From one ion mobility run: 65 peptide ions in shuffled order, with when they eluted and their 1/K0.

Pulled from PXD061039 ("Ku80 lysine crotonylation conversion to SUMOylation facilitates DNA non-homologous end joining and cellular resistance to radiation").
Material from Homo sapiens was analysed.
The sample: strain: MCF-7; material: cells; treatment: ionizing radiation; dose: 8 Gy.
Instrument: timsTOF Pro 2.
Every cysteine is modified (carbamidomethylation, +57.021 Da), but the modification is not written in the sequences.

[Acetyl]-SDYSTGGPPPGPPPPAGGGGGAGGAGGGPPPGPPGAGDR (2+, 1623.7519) RT 36.7 min; 1/K0 = 1.319
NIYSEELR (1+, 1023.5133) RT 17.0 min; 1/K0 = 1.157
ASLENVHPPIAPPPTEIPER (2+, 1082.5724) RT 43.5 min; 1/K0 = 1.278
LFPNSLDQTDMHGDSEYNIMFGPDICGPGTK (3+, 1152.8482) RT 70.4 min; 1/K0 = 1.089
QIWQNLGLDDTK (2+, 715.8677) RT 46.3 min; 1/K0 = 1.028
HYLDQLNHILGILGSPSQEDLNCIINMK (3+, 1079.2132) RT 83.4 min; 1/K0 = 1.075
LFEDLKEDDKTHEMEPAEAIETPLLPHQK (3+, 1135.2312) RT 50.6 min; 1/K0 = 1.101
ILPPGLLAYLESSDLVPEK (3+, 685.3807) RT 83.6 min; 1/K0 = 0.991
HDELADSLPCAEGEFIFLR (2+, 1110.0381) RT 73.3 min; 1/K0 = 1.246
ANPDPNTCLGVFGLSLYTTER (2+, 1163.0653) RT 74.0 min; 1/K0 = 1.258
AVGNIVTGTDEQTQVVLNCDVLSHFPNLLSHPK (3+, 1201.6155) RT 76.9 min; 1/K0 = 1.188
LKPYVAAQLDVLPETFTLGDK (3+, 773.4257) RT 70.9 min; 1/K0 = 0.924
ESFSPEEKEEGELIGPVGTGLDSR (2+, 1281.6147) RT 46.7 min; 1/K0 = 1.295
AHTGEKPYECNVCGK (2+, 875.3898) RT 4.2 min; 1/K0 = 1.060
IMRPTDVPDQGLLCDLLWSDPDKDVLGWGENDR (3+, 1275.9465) RT 81.8 min; 1/K0 = 1.153
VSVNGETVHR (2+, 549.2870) RT 5.8 min; 1/K0 = 0.896
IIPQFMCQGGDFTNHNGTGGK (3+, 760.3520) RT 37.9 min; 1/K0 = 0.971
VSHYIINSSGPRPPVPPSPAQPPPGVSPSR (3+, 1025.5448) RT 35.0 min; 1/K0 = 1.038
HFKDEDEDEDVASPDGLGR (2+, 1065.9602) RT 16.0 min; 1/K0 = 1.163
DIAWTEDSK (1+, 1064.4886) RT 19.4 min; 1/K0 = 1.201
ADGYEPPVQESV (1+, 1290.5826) RT 32.5 min; 1/K0 = 1.065
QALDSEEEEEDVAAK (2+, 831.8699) RT 15.3 min; 1/K0 = 1.052
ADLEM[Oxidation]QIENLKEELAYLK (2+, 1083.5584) RT 78.4 min; 1/K0 = 1.337
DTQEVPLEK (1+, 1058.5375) RT 12.6 min; 1/K0 = 1.203
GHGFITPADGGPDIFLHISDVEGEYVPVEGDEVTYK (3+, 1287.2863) RT 76.6 min; 1/K0 = 1.139
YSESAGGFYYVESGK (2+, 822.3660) RT 30.7 min; 1/K0 = 1.069
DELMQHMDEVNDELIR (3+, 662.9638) RT 51.6 min; 1/K0 = 0.847
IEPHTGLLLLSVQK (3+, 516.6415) RT 44.5 min; 1/K0 = 0.832
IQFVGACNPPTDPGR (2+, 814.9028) RT 29.5 min; 1/K0 = 1.055
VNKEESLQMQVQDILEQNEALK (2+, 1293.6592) RT 63.9 min; 1/K0 = 1.333
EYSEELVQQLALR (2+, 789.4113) RT 54.8 min; 1/K0 = 1.070
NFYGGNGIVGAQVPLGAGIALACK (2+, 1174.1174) RT 70.6 min; 1/K0 = 1.281
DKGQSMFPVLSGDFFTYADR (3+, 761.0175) RT 78.3 min; 1/K0 = 0.916
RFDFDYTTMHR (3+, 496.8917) RT 24.3 min; 1/K0 = 0.813
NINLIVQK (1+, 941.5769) RT 23.8 min; 1/K0 = 1.179
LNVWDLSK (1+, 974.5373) RT 41.9 min; 1/K0 = 1.155
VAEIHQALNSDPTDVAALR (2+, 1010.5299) RT 35.5 min; 1/K0 = 1.220
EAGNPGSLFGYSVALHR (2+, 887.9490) RT 47.0 min; 1/K0 = 1.186
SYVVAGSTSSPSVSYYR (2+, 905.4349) RT 29.5 min; 1/K0 = 1.106
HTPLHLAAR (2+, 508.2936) RT 4.0 min; 1/K0 = 0.873
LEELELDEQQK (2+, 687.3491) RT 25.2 min; 1/K0 = 0.975
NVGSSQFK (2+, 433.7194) RT 1.1 min; 1/K0 = 0.791
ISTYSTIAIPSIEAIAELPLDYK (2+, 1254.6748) RT 86.6 min; 1/K0 = 1.345
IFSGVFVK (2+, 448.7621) RT 35.3 min; 1/K0 = 0.798
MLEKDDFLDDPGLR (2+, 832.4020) RT 42.2 min; 1/K0 = 1.097
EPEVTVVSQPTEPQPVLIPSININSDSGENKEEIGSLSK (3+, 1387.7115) RT 67.4 min; 1/K0 = 1.158
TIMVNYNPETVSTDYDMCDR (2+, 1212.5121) RT 50.3 min; 1/K0 = 1.280
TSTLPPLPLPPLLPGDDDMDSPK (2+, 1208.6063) RT 82.6 min; 1/K0 = 1.309
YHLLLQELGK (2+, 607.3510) RT 36.8 min; 1/K0 = 0.941
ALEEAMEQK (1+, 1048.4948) RT 9.0 min; 1/K0 = 1.089
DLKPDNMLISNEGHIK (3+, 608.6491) RT 29.2 min; 1/K0 = 0.920
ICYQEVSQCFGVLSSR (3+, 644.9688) RT 53.5 min; 1/K0 = 0.919
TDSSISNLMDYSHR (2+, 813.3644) RT 31.4 min; 1/K0 = 1.083
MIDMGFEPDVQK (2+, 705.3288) RT 43.1 min; 1/K0 = 0.985
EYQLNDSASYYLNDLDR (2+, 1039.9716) RT 56.7 min; 1/K0 = 1.205
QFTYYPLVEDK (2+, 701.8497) RT 44.4 min; 1/K0 = 1.031
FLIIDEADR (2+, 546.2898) RT 41.5 min; 1/K0 = 0.894
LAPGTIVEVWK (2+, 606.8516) RT 50.5 min; 1/K0 = 0.924
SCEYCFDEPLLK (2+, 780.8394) RT 46.9 min; 1/K0 = 1.030
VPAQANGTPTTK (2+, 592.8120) RT 4.9 min; 1/K0 = 0.900
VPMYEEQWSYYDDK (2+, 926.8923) RT 44.0 min; 1/K0 = 1.123
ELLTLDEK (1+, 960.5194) RT 27.0 min; 1/K0 = 1.158
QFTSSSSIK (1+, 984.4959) RT 6.6 min; 1/K0 = 1.110
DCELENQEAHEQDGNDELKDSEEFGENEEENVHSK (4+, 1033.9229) RT 28.9 min; 1/K0 = 1.133
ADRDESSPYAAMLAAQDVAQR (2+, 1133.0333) RT 43.3 min; 1/K0 = 1.235